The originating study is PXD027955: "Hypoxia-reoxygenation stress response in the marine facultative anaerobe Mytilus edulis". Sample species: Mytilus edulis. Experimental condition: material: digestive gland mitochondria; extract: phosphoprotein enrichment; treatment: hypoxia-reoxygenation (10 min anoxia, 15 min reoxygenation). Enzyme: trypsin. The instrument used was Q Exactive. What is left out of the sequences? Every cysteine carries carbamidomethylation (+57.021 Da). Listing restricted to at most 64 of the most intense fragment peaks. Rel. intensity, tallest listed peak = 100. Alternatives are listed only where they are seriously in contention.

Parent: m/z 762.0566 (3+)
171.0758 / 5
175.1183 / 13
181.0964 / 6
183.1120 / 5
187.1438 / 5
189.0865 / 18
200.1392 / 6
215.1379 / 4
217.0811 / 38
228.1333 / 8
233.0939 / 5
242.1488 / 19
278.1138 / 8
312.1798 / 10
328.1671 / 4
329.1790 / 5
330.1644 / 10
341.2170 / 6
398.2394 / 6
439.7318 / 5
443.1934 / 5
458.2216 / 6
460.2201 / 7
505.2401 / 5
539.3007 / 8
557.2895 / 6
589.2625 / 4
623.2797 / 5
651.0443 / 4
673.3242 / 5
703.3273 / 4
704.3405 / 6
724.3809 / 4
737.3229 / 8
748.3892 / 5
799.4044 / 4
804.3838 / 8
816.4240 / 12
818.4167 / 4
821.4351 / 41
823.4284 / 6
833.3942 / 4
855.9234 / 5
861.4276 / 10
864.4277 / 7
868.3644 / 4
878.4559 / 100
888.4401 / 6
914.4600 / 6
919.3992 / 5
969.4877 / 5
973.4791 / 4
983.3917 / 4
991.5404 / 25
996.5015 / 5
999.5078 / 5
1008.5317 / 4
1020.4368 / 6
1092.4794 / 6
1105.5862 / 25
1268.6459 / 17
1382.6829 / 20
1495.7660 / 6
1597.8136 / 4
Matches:
#1 SEIQVMTLNYNIGPGQQVHR (99%)
Explained intensity: 74%
Bonds covered: 15 of 19
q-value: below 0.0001
Residues whose order the peaks leave open: S1-E2, M6-T7, G15-Q16, Q17-V18
Peak annotations:
175.1183 → y1
312.1798 → y2
539.3007 → y4
724.3809 → y6
821.4351 → y7
878.4559 → y8
439.7318 → y8++
991.5404 → y9
1105.5862 → y10
1268.6459 → y11
1382.6829 → y12
1495.7660 → y13
748.3892 → y13++
864.4277 → y15++
217.0811 → b2
330.1644 → b3
458.2216 → b4
557.2895 → b5
861.4276 → y8-NH3
855.9234 → y15-NH3++
969.4877 → y17-NH3++
189.0865 → a2
187.1438 → int. TL-CO
200.1392 → int. QV-CO
215.1379 → int. TL
228.1333 → int. QV
233.0939 → int. MT
242.1488 → int. IQ
278.1138 → int. NY
329.1790 → int. TLN
341.2170 → int. IQV
460.2201 → int. QVMT
505.2401 → int. LNYN
Likely also present: IPSAVGYQPTLATDMGTM(ox)QER (3+), giving y6 737.3229, b8 816.4240, y7 868.3644, y8 983.3917